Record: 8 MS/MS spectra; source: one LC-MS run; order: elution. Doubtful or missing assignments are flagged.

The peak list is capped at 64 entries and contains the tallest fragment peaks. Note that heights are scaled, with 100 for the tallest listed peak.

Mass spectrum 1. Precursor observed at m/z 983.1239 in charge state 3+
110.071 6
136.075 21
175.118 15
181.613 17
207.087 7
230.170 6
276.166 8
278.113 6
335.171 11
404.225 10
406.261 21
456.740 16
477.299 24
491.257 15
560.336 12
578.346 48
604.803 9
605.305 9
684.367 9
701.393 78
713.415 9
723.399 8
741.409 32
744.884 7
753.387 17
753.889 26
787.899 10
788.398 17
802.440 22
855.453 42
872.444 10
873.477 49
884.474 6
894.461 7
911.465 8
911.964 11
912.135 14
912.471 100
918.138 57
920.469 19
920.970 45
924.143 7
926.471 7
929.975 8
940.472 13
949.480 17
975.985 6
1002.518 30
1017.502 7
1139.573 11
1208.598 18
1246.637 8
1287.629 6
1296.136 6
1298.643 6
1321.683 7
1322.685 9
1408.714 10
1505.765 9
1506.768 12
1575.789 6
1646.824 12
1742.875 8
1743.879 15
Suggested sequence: [TMTpro]-TATYNGPPAS[Phospho]PSLS[Phospho]HEATPLSQTR (very high)
Cleavages seen: 15 of 23
Residues whose order the peaks leave open: P7-S14, P19-L20
Peaks accounted for:
110.071 6 imm H
136.075 21 imm Y
175.118 15 y1
181.613 17 ?
207.087 7 ?
230.170 6 ?
276.166 8 y2
278.113 6 internal YN
335.171 11 ?
404.225 10 y3
406.261 21 b1
456.740 16 ?
477.299 24 b2
491.257 15 y4
560.336 12 b3-H2O
578.346 48 b3
604.803 9 y11-H3PO4²⁺
605.305 9 y11-H3PO4²⁺ isotope
684.367 9 y6-NH3
701.393 78 y6
713.415 9 a4
723.399 8 b4-H2O
741.409 32 b4
744.884 7 ?
753.387 17 y14-H3PO4²⁺
753.889 26 y14-H3PO4²⁺ isotope
787.899 10 ?
788.398 17 ?
802.440 22 y7
855.453 42 b5
872.444 10 ?
873.477 49 y8
884.474 6 a6
894.461 7 b6-H2O
911.465 8 ?
911.964 11 ?
912.135 14 ?
912.471 100 b6
918.138 57 ?
920.469 19 ?
920.970 45 ?
924.143 7 ?
926.471 7 ?
929.975 8 ?
940.472 13 ?
949.480 17 ?
975.985 6 ?
1002.518 30 y9
1017.502 7 ?
1139.573 11 y10
1208.598 18 y11-H3PO4
1246.637 8 b10-H3PO4
1287.629 6 ?
1296.136 6 ?
1298.643 6 ?
1321.683 7 y12-H3PO4
1322.685 9 y12-H3PO4 isotope
1408.714 10 y13-H3PO4
1505.765 9 y14-H3PO4
1506.768 12 y14-H3PO4 isotope
1575.789 6 ?
1646.824 12 ?
1742.875 8 ?
1743.879 15 ?

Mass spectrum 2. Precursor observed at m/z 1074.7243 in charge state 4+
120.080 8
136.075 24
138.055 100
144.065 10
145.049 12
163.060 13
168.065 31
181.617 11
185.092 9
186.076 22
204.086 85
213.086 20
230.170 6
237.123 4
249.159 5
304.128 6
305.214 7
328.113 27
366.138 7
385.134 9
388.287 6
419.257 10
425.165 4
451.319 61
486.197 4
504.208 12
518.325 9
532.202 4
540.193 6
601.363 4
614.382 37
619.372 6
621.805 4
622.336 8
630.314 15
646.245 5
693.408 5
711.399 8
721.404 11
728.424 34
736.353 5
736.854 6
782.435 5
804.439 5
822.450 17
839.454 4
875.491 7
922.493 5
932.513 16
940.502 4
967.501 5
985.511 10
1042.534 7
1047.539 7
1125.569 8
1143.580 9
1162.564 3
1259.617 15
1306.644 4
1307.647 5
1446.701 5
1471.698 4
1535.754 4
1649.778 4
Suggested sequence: [TMTpro]-NVTYGTYLDDPDPDDGFNY[Phospho]K[TMTpro]QMMGILMS[Phospho]RNG (low)
Peaks accounted for:
120.080 8 imm F
136.075 24 imm Y
138.055 100 ?
144.065 10 ?
145.049 12 ?
163.060 13 ?
168.065 31 ?
181.617 11 ?
185.092 9 ?
186.076 22 ?
204.086 85 ?
213.086 20 ?
230.170 6 ?
237.123 4 ?
249.159 5 ?
304.128 6 ?
305.214 7 whole tag
328.113 27 ?
366.138 7 ?
385.134 9 ?
388.287 6 ?
419.257 10 b1
425.165 4 ?
451.319 61 ?
486.197 4 ?
504.208 12 ?
518.325 9 b2
532.202 4 ?
540.193 6 ?
601.363 4 b3-H2O
614.382 37 ?
619.372 6 b3
621.805 4 ?
622.336 8 ?
630.314 15 ?
646.245 5 ?
693.408 5 ?
711.399 8 ?
721.404 11 ?
728.424 34 ?
736.353 5 ?
736.854 6 ?
782.435 5 b4
804.439 5 ?
822.450 17 ?
839.454 4 b5
875.491 7 ?
922.493 5 b6-H2O
932.513 16 ?
940.502 4 b6
967.501 5 ?
985.511 10 ?
1042.534 7 ?
1047.539 7 ?
1125.569 8 ?
1143.580 9 ?
1162.564 3 ?
1259.617 15 ?
1306.644 4 ?
1307.647 5 ?
1446.701 5 b10
1471.698 4 ?
1535.754 4 ?
1649.778 4 ?

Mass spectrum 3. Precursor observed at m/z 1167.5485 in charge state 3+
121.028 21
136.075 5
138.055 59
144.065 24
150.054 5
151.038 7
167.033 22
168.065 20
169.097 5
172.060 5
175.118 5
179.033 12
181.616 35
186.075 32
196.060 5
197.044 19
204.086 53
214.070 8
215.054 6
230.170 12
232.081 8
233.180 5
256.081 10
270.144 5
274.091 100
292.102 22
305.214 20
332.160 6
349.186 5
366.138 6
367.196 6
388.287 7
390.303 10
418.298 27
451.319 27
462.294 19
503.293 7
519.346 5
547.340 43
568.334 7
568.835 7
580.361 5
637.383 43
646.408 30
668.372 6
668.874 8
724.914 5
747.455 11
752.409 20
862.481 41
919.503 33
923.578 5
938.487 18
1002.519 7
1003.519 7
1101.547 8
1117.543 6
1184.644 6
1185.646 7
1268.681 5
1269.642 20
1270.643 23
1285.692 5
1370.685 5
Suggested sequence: [TMTpro]-AK[TMTpro]DPDAELAC[Carbamidomethyl]SMQY[Phospho]DDQELEQLSR (moderate); alternatively [TMTpro]-AK[TMTpro]DPDAELAC[Carbamidomethyl]S[Phospho]MQYDDQELEQLSR (very low)
Too few site-determining ions to place the modification firmly.
Peaks accounted for (top candidate):
121.028 21 ?
136.075 5 imm Y
138.055 59 ?
144.065 24 ?
150.054 5 ?
151.038 7 ?
167.033 22 ?
168.065 20 ?
169.097 5 ?
172.060 5 ?
175.118 5 y1
179.033 12 ?
181.616 35 ?
186.075 32 ?
196.060 5 ?
197.044 19 ?
204.086 53 ?
214.070 8 ?
215.054 6 ?
230.170 12 ?
232.081 8 ?
233.180 5 ?
256.081 10 ?
270.144 5 ?
274.091 100 ?
292.102 22 ?
305.214 20 whole tag
332.160 6 ?
349.186 5 ?
366.138 6 ?
367.196 6 ?
388.287 7 ?
390.303 10 ?
418.298 27 ?
451.319 27 ?
462.294 19 b3²⁺
503.293 7 y4
519.346 5 ?
547.340 43 ?
568.334 7 b5²⁺
568.835 7 b5²⁺ isotope
580.361 5 ?
637.383 43 ?
646.408 30 ?
668.372 6 b7²⁺
668.874 8 b7²⁺ isotope
724.914 5 b8²⁺
747.455 11 ?
752.409 20 ?
862.481 41 ?
919.503 33 ?
923.578 5 b3
938.487 18 ?
1002.519 7 y8
1003.519 7 y8 isotope
1101.547 8 ?
1117.543 6 y9
1184.644 6 ?
1185.646 7 ?
1268.681 5 ?
1269.642 20 ?
1270.643 23 ?
1285.692 5 ?
1370.685 5 ?

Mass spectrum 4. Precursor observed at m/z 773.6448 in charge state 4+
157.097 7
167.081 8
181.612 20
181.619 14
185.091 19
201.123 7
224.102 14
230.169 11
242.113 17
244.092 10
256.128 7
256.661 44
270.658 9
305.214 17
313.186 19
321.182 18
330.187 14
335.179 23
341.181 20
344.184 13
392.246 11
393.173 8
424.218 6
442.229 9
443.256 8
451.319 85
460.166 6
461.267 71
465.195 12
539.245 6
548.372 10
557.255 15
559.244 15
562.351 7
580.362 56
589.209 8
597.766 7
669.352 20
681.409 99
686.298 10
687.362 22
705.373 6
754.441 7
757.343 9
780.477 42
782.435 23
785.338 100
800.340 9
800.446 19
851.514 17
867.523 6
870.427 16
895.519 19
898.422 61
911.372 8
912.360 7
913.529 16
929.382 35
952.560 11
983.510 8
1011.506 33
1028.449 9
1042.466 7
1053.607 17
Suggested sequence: [TMTpro]-SS[Phospho]PELLPSGVTDENEVTTAVTEK[TMTpro] (very high)
Cleavages seen: 12 of 22
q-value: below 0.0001
Residues whose order the peaks leave open: P3-E4, P7-V16
Peaks accounted for:
157.097 7 internal GV
167.081 8 internal PS-H2O
181.612 20 ?
181.619 14 ?
185.091 19 internal PS
201.123 7 internal VT
224.102 14 internal PSG-H2O
230.169 11 ?
242.113 17 internal PSG
244.092 10 internal EN
256.128 7 ?
256.661 44 ?
270.658 9 ?
305.214 17 whole tag
313.186 19 ?
321.182 18 ?
330.187 14 ?
335.179 23 ?
341.181 20 internal PSGV
344.184 13 ?
392.246 11 b1
393.173 8 ?
424.218 6 ?
442.229 9 internal PSGVT
443.256 8 ?
451.319 85 y1
460.166 6 internal TDEN
461.267 71 b2-H3PO4
465.195 12 ?
539.245 6 ?
548.372 10 ?
557.255 15 internal PSGVTD
559.244 15 b2
562.351 7 y2-H2O
580.362 56 y2
589.209 8 ?
597.766 7 ?
669.352 20 ?
681.409 99 y3
686.298 10 ?
687.362 22 b4-H3PO4
705.373 6 ?
754.441 7 ?
757.343 9 a4
780.477 42 y4
782.435 23 ?
785.338 100 b4
800.340 9 ?
800.446 19 b5-H3PO4
851.514 17 y5
867.523 6 ?
870.427 16 a5
895.519 19 ?
898.422 61 b5
911.372 8 ?
912.360 7 ?
913.529 16 b6-H3PO4
929.382 35 ?
952.560 11 y6
983.510 8 a6
1011.506 33 b6
1028.449 9 ?
1042.466 7 ?
1053.607 17 y7

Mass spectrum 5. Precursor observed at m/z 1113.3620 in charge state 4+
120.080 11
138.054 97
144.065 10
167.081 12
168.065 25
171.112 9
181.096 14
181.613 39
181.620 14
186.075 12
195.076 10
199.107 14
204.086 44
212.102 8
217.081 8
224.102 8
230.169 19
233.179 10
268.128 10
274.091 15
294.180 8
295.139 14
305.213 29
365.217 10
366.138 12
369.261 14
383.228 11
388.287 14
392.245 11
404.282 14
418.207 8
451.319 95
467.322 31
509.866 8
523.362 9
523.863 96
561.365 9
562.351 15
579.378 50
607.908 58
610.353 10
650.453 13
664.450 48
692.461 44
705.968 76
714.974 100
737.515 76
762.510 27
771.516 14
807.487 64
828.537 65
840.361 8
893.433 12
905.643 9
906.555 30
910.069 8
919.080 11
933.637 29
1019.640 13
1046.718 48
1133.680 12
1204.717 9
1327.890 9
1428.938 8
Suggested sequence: [TMTpro]-K[TMTpro]PVLPALTINPTIAEGPS[Phospho]PTSEGASEANLVDLQK[TMTpro] (low); alternatively [TMTpro]-K[TMTpro]PVLPALTINPTIAEGPSPTSEGAS[Phospho]EANLVDLQK[TMTpro] (very low); alternatively [TMTpro]-K[TMTpro]PVLPALTINPTIAEGPSPTS[Phospho]EGASEANLVDLQK[TMTpro] (very low); alternatively [TMTpro]-K[TMTpro]PVLPALTINPT[Phospho]IAEGPSPTSEGASEANLVDLQK[TMTpro] (very low)
Too few site-determining ions to place the modification firmly.
Peaks accounted for (top candidate):
120.080 11 ?
138.054 97 ?
144.065 10 ?
167.081 12 ?
168.065 25 ?
171.112 9 internal PT-CO
181.096 14 internal PT-H2O
181.613 39 ?
181.620 14 ?
186.075 12 ?
195.076 10 ?
199.107 14 internal PT
204.086 44 ?
212.102 8 internal NP
217.081 8 internal SE
224.102 8 ?
230.169 19 ?
233.179 10 ?
268.128 10 ?
274.091 15 ?
294.180 8 ?
295.139 14 ?
305.213 29 whole tag
365.217 10 ?
366.138 12 ?
369.261 14 b1²⁺
383.228 11 internal PALT
388.287 14 ?
392.245 11 ?
404.282 14 ?
418.207 8 ?
451.319 95 y1
467.322 31 b3²⁺
509.866 8 ?
523.362 9 ?
523.863 96 b4²⁺
561.365 9 y2-H2O
562.351 15 y2-NH3
579.378 50 y2
607.908 58 b6²⁺
610.353 10 internal PALTIN
650.453 13 ?
664.450 48 b7²⁺
692.461 44 y3
705.968 76 b8-H2O²⁺
714.974 100 b8²⁺
737.515 76 b1
762.510 27 b9-H2O²⁺
771.516 14 b9²⁺
807.487 64 y4
828.537 65 b10²⁺
840.361 8 ?
893.433 12 ?
905.643 9 a3
906.555 30 y5
910.069 8 ?
919.080 11 b12-NH3²⁺
933.637 29 b3
1019.640 13 y6
1046.718 48 b4
1133.680 12 y7
1204.717 9 y8
1327.890 9 b7
1428.938 8 b8

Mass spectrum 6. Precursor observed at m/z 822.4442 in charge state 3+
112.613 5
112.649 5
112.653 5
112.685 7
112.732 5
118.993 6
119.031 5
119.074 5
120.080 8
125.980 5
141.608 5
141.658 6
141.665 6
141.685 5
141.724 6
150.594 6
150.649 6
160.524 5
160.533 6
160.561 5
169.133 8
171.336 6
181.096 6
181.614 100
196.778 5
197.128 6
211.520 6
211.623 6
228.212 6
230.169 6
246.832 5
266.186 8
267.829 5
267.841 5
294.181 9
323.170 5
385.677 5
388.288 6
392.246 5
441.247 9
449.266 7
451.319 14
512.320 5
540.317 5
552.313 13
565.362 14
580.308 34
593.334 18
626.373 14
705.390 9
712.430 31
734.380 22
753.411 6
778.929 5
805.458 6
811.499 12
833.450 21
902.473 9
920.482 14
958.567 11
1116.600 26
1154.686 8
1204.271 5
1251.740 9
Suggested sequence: [TMTpro]-SGMPGVSLT[Phospho]PPVFVFNK[TMTpro] (high)
Cleavages seen: 13 of 16
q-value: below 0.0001
Residues whose order the peaks leave open: P4-G5, L8-T9, P11-V12
Peaks accounted for:
112.613 5 ?
112.649 5 ?
112.653 5 ?
112.685 7 ?
112.732 5 ?
118.993 6 ?
119.031 5 ?
119.074 5 ?
120.080 8 imm F
125.980 5 ?
141.608 5 ?
141.658 6 ?
141.665 6 ?
141.685 5 ?
141.724 6 ?
150.594 6 ?
150.649 6 ?
160.524 5 ?
160.533 6 ?
160.561 5 ?
169.133 8 internal PV-CO
171.336 6 ?
181.096 6 ?
181.614 100 ?
196.778 5 ?
197.128 6 internal PV
211.520 6 ?
211.623 6 ?
228.212 6 ?
230.169 6 ?
246.832 5 ?
266.186 8 ?
267.829 5 ?
267.841 5 ?
294.181 9 internal PPV
323.170 5 ?
385.677 5 ?
388.288 6 ?
392.246 5 b1
441.247 9 internal PPVF
449.266 7 b2
451.319 14 y1
512.320 5 ?
540.317 5 internal PPVFV
552.313 13 a3
565.362 14 y2
580.308 34 b3
593.334 18 ?
626.373 14 y8²⁺
705.390 9 ?
712.430 31 y3
734.380 22 b5
753.411 6 ?
778.929 5 ?
805.458 6 a6
811.499 12 y4
833.450 21 b6
902.473 9 b7-H2O
920.482 14 b7
958.567 11 y5
1116.600 26 b9-H3PO4
1154.686 8 y7
1204.271 5 ?
1251.740 9 y8

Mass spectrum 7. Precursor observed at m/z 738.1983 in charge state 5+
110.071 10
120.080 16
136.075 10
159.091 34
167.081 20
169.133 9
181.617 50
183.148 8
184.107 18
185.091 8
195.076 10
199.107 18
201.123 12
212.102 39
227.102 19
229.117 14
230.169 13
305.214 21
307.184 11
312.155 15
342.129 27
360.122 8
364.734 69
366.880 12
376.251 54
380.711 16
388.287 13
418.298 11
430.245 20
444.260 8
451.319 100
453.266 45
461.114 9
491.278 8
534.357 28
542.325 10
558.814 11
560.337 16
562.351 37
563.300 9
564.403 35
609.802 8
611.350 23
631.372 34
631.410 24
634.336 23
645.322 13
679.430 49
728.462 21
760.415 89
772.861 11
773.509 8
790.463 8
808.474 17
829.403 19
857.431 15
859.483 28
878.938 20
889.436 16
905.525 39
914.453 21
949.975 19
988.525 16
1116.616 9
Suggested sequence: [TMTpro]-APSAEVEM[Oxidation]TAYVILAHVTAQPAPNPEDLK[TMTpro] (high)
Cleavages seen: 12 of 28
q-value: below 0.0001
Residues whose order the peaks leave open: P2-S3, M8-A22, P23-N24
Peaks accounted for:
110.071 10 imm H
120.080 16 ?
136.075 10 imm Y
159.091 34 ?
167.081 20 internal PS-H2O
169.133 9 ?
181.617 50 ?
183.148 8 ?
184.107 18 internal PN-CO
185.091 8 internal PS
195.076 10 ?
199.107 18 internal PE-CO
201.123 12 internal VT
212.102 39 internal PN
227.102 19 internal PE
229.117 14 internal EV
230.169 13 ?
305.214 21 whole tag
307.184 11 ?
312.155 15 ?
342.129 27 internal PED
360.122 8 ?
364.734 69 ?
366.880 12 ?
376.251 54 b1
380.711 16 ?
388.287 13 ?
418.298 11 ?
430.245 20 ?
444.260 8 y5-H2O²⁺
451.319 100 y1
453.266 45 y5²⁺
461.114 9 ?
491.278 8 ?
534.357 28 ?
542.325 10 b3-H2O
558.814 11 y7²⁺
560.337 16 b3
562.351 37 ?
563.300 9 ?
564.403 35 y2
609.802 8 ?
611.350 23 ?
631.372 34 b4
631.410 24 ?
634.336 23 ?
645.322 13 ?
679.430 49 y3
728.462 21 ?
760.415 89 b5
772.861 11 ?
773.509 8 ?
790.463 8 y4-H2O
808.474 17 y4
829.403 19 ?
857.431 15 ?
859.483 28 b6
878.938 20 ?
889.436 16 ?
905.525 39 y5
914.453 21 ?
949.975 19 ?
988.525 16 b7
1116.616 9 y7

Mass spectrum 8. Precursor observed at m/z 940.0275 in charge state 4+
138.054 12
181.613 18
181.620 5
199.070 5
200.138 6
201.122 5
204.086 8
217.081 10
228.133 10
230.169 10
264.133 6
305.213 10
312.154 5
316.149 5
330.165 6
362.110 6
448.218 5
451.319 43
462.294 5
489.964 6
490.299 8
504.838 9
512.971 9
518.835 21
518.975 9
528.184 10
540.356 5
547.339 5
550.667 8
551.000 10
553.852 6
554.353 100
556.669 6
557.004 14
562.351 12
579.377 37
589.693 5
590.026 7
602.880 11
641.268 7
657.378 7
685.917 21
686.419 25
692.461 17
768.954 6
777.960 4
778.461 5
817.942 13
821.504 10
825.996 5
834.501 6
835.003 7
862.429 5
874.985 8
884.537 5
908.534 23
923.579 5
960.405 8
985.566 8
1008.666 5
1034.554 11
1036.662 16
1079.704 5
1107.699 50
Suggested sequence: [TMTpro]-K[TMTpro]EGLAPPS[Phospho]PSLVSDLLSELNISEIQK[TMTpro] (high)
Cleavages seen: 9 of 25
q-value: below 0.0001
Residues whose order the peaks leave open: K1-G3, P7-I21
Peaks accounted for:
138.054 12 ?
181.613 18 ?
181.620 5 ?
199.070 5 internal SE-H2O
200.138 6 internal LN-CO
201.122 5 internal SL
204.086 8 ?
217.081 10 internal SE
228.133 10 internal LN
230.169 10 ?
264.133 6 ?
305.213 10 whole tag
312.154 5 internal LSE-H2O
316.149 5 internal SDL
330.165 6 internal LSE
362.110 6 internal PPS[Phospho]
448.218 5 ?
451.319 43 y1
462.294 5 b3²⁺
489.964 6 ?
490.299 8 ?
504.838 9 ?
512.971 9 ?
518.835 21 b4²⁺
518.975 9 ?
528.184 10 ?
540.356 5 ?
547.339 5 ?
550.667 8 ?
551.000 10 ?
553.852 6 ?
554.353 100 b5²⁺
556.669 6 ?
557.004 14 ?
562.351 12 y2-NH3
579.377 37 y2
589.693 5 ?
590.026 7 ?
602.880 11 b6²⁺
641.268 7 ?
657.378 7 ?
685.917 21 b8-H3PO4²⁺
686.419 25 b8-H3PO4²⁺ isotope
692.461 17 y3
768.954 6 ?
777.960 4 b10-H3PO4²⁺
778.461 5 b10-H3PO4²⁺ isotope
817.942 13 b10-H2O²⁺
821.504 10 y4
825.996 5 ?
834.501 6 b11-H3PO4²⁺
835.003 7 b11-H3PO4²⁺ isotope
862.429 5 ?
874.985 8 ?
884.537 5 ?
908.534 23 y5
923.579 5 b3
960.405 8 ?
985.566 8 ?
1008.666 5 a4
1034.554 11 ?
1036.662 16 b4
1079.704 5 a5
1107.699 50 b5

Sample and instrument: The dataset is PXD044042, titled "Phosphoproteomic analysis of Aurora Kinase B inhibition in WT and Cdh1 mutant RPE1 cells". Material from Homo sapiens was analysed. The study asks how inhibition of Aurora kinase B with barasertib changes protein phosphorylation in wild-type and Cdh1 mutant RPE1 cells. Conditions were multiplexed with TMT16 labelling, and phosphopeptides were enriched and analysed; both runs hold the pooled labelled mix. Recorded for this sample: strain: RPE1; material: cells; tmt mix: wild type and Cdh1 mutant, barasertib and untreated. Protease: trypsin. The instrument in this experiment was Orbitrap Eclipse; ions were fragmented by HCD.